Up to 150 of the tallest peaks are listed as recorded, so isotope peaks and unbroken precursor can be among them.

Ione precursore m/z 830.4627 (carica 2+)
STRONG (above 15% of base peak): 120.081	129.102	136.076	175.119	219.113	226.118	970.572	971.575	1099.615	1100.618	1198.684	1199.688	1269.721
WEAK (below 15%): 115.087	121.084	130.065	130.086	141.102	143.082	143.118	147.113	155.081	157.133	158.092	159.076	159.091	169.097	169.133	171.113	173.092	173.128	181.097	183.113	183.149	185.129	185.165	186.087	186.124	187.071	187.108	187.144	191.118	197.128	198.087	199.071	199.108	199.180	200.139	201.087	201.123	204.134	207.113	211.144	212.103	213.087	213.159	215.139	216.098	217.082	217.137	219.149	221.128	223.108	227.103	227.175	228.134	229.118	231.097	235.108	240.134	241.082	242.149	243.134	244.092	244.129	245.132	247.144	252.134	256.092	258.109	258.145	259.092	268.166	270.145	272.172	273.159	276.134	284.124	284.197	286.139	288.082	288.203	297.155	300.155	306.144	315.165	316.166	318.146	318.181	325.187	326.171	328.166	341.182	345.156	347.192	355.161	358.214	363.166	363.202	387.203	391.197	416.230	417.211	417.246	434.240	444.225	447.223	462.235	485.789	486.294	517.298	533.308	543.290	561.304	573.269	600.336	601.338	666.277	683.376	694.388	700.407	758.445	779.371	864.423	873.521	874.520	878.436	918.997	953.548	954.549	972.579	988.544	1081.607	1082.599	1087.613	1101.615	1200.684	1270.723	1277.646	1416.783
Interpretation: GSVFAVEPPLFVELR [0.99]
Modified residues: none | Chemical formula: C79H122N18O21 | Theoretical neutral mass: 1658.9032 Da | Error: +4.6 ppm | Matched intensity: 59% | Cleavages seen: 9 of 14 | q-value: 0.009 | From protein: Elongation factor P (efp, C7GF78) | Location: 118-132 | Protein's organism: Roseburia intestinalis | Specificity: one end was not made by the enzyme | Stretches of unproven order: G1-V3, P9-V12
Peak assignments:
120.08  imm F
121.08  imm F 13C
143.12  internal AV-CO
158.09  y1-NH3
169.10  internal SV-H2O
171.11  internal AV
175.12  y1
183.15  internal PL-CO
187.11  internal SV
191.12  internal FA-CO
199.11  internal EP-CO
201.12  internal VE-CO
211.14  internal PL
215.14  internal EL-CO
219.11  internal FA
219.15  internal VF-CO
226.12  b3-H2O
227.10  internal EP
229.12  internal VE
243.13  internal EL
244.13  b3
247.14  internal VF
288.20  y2
300.16  internal AVE
318.18  internal VFA
326.17  internal VEP
358.21  internal PLF
363.20  a4
391.20  b4
417.25  y3
434.24  a5
444.23  b5-H2O
447.22  internal FAVE
462.24  b5
485.79  y8^2
486.29  y8^2 13C
533.31  a6
543.29  b6-H2O
561.30  b6
683.38  internal PPLFVE
873.52  y7
874.52  y7 13C
953.55  y8-NH3
954.55  y8-NH3 13C
970.57  y8
971.58  y8 13C
972.58  y8 13C2
1081.61  y9-H2O
1099.62  y9
1100.62  y9 13C
1101.62  y9 13C2
1198.68  y10
1199.69  y10 13C
1200.68  y10 13C2
1269.72  y11
1270.72  y11 13C
1416.78  y12

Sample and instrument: Sample source (organism): Roseburia intestinalis L1-82. Conditions of this sample: strain: L1-82; genome: PRJNA30005; medium: YCFA with 0.5% glucose; time: mid-exponential phase. Digested with trypsin. Setup: Q Exactive, HCD.